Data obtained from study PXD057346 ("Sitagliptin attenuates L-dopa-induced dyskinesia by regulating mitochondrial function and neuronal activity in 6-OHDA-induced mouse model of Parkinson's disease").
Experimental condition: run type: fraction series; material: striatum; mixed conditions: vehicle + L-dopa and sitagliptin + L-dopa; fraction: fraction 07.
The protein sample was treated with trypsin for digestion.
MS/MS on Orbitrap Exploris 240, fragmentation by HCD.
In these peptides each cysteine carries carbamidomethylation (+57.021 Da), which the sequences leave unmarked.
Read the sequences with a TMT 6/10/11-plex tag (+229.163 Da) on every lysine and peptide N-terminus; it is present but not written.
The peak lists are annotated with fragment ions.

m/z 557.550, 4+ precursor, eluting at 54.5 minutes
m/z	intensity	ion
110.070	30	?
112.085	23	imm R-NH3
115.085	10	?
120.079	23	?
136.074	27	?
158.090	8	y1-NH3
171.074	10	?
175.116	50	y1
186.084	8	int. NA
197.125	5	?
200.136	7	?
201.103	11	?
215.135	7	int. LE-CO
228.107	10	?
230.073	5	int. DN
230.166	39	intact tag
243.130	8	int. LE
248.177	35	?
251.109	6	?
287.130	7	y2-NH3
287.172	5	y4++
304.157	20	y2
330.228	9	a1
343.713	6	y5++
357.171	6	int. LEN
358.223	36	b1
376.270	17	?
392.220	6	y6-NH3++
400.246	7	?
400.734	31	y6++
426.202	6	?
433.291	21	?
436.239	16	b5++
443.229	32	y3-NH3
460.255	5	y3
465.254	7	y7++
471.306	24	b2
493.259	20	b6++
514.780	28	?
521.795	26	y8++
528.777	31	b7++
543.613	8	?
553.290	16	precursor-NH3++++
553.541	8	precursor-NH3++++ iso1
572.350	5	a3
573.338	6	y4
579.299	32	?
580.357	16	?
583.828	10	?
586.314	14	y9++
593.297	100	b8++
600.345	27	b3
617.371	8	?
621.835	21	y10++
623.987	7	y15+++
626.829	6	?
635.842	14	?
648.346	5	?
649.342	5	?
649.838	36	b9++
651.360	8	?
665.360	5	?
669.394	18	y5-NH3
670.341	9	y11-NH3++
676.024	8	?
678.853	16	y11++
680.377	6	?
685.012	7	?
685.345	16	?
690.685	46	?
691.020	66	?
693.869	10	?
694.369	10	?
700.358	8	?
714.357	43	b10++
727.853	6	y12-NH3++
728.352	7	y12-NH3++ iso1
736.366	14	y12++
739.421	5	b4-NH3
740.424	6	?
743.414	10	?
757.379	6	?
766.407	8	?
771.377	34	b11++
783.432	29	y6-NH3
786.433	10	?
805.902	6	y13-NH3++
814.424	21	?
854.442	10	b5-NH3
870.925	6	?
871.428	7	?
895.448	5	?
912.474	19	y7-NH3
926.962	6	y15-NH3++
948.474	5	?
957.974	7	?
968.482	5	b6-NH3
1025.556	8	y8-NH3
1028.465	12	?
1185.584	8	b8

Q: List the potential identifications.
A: QLERDNAELENLIRER [confident]

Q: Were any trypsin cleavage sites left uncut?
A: n = 2; after R4 and R14.

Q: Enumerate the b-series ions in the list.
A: b1, b2, b3, b5, b6, b7, b8, b9, b10 and b11.

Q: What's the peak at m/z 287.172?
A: The peak at m/z 287.172 is assigned to y4++, which represents the last 4 residues (IRER), charge 2+.